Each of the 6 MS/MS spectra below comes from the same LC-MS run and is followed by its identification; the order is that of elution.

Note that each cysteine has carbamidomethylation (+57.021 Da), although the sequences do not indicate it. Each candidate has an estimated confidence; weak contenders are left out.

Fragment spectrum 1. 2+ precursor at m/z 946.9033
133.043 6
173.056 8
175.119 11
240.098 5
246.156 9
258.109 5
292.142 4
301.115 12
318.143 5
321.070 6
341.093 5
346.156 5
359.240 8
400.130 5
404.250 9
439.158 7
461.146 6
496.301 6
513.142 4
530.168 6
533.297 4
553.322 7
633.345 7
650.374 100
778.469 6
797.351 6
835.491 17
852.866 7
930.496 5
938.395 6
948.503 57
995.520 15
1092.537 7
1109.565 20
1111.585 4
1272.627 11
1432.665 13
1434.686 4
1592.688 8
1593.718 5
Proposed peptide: [Carbamyl]-EQCCYNCGKPGHLAR - 0.99
Fragment ions:
C(cam) immonium: 133.043
b1: 173.056
y1: 175.119
y2: 246.156
internal PGH: 292.142
b2: 301.115
internal CC: 321.070
internal CGK: 346.156
y3: 359.240
b3: 461.146
y4: 496.301
y5: 553.322
y6-NH3: 633.345
y6: 650.374
y7: 778.469
y8: 835.491
prec-NH3^2+: 938.395
y9: 995.520
y10-NH3: 1092.537
y10: 1109.565
y11: 1272.627
y12: 1432.665
y13: 1592.688

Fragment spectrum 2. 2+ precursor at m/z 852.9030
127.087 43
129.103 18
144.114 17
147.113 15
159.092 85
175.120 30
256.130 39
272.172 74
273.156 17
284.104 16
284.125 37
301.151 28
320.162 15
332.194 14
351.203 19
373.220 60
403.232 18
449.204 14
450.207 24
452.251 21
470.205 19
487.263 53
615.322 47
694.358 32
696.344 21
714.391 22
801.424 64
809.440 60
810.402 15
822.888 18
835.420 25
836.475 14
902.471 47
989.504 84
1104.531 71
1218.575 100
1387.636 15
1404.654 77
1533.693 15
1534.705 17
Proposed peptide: [Carbamyl]-KEWNDSTSVQNPTR - 0.99
Fragment ions:
a1: 144.114
W immonium: 159.092
y1: 175.120
a2: 273.156
b2-NH3: 284.125
b2: 301.151
y3: 373.220
b3-NH3: 470.205
y4: 487.263
y5: 615.322
y6: 714.391
y7: 801.424
y8: 902.471
y9: 989.504
y10: 1104.531
y11: 1218.575
y12-NH3: 1387.636
y12: 1404.654
y13: 1533.693
y13 13C: 1534.705

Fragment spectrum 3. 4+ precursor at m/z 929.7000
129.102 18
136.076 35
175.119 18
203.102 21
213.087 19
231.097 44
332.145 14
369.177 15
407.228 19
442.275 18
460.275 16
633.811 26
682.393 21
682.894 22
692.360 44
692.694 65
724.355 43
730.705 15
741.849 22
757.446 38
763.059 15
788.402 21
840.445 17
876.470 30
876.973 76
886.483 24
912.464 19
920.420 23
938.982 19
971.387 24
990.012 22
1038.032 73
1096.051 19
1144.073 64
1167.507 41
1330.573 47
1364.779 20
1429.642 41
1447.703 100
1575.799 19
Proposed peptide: TETSASPHCPVYVPDPTSTIKPGPNSHNSNTPGIR - 0.90
Fragment ions:
Y immonium: 136.076
y1: 175.119
a2: 203.102
b2-H2O: 213.087
b2: 231.097
b3: 332.145
y4: 442.275
y20^3+: 692.360
y20^3+ 13C: 692.694
y14^2+: 724.355
y21^3+: 730.705
y22^3+: 763.059
y15^2+: 788.402
b17^2+: 920.420
y18^2+: 938.982
b9: 971.387
y20^2+: 1038.032
y22^2+: 1144.073
b11: 1167.507
b12: 1330.573
b13: 1429.642
y14: 1447.703
y15: 1575.799

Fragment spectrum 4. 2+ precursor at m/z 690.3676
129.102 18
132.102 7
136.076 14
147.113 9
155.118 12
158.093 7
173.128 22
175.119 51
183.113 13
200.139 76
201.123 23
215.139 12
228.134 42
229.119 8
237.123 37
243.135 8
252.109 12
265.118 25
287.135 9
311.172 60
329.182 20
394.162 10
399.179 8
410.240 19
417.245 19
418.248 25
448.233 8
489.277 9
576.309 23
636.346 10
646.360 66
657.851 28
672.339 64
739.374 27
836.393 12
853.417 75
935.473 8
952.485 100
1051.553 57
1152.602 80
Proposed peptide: NLTVVNYSSINR - 0.99
Fragment ions:
Y immonium: 136.076
y1-NH3: 158.093
internal TV-CO: 173.128
y1: 175.119
internal TV-H2O: 183.113
a2: 200.139
internal TV: 201.123
internal LT: 215.139
b2: 228.134
b3-H2O: 311.172
b3: 329.182
b4-H2O: 410.240
y4: 489.277
y5: 576.309
y6: 739.374
y7-NH3: 836.393
y7: 853.417
y8: 952.485
y9: 1051.553
y10: 1152.602

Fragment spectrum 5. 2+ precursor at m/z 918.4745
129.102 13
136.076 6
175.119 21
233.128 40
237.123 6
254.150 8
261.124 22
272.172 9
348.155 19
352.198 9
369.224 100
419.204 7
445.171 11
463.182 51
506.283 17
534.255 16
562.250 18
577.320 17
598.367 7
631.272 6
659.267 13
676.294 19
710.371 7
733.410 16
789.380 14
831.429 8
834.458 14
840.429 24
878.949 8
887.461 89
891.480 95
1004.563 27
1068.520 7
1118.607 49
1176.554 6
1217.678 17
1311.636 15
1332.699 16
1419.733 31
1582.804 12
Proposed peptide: [Carbamyl]-IPYSDVNIGTGVAHPPR - 0.99
Fragment ions:
a1: 129.102
Y immonium: 136.076
y1: 175.119
internal PY-CO: 233.128
b2: 254.150
internal PY: 261.124
y2: 272.172
internal PYS: 348.155
y3-NH3: 352.198
y3: 369.224
internal PYSD: 463.182
y4: 506.283
internal PYSDV: 562.250
y5: 577.320
internal PYSDVN: 676.294
y14^2+: 710.371
y7: 733.410
y8: 834.458
y16^2+: 840.429
y9: 891.480
y10: 1004.563
y11: 1118.607
y12: 1217.678
y13: 1332.699
y14: 1419.733
y15: 1582.804

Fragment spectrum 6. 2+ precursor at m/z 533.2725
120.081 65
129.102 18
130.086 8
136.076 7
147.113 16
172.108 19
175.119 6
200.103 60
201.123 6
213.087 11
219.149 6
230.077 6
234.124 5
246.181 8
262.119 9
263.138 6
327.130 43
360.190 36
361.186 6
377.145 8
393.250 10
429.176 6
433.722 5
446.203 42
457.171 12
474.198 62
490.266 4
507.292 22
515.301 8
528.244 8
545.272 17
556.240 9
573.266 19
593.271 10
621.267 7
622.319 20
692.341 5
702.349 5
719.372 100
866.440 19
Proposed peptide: [Carbamyl]-GVFPDNFVK - 0.99
Fragment ions:
F immonium: 120.081
y1-H2O: 129.102
y1-NH3: 130.086
y1: 147.113
a2: 172.108
b2: 200.103
internal PD: 213.087
internal DN: 230.077
internal NF-CO: 234.124
y2: 246.181
internal NF: 262.119
internal PDN: 327.130
y6^2+: 360.190
internal NFV: 361.186
internal DNF: 377.145
y3: 393.250
y7^2+: 433.722
internal FPDN: 474.198
y4-NH3: 490.266
y4: 507.292
internal PDNFV: 573.266
y5: 622.319
y6-NH3: 702.349
y6: 719.372
y7: 866.440

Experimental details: The sample was taken from Homo sapiens. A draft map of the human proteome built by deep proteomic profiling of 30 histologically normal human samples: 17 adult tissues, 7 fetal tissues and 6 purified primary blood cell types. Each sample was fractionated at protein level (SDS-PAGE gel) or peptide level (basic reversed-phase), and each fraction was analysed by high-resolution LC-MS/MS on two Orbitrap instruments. Peptides were generated by digestion with trypsin. Fragmentation was done with HCD.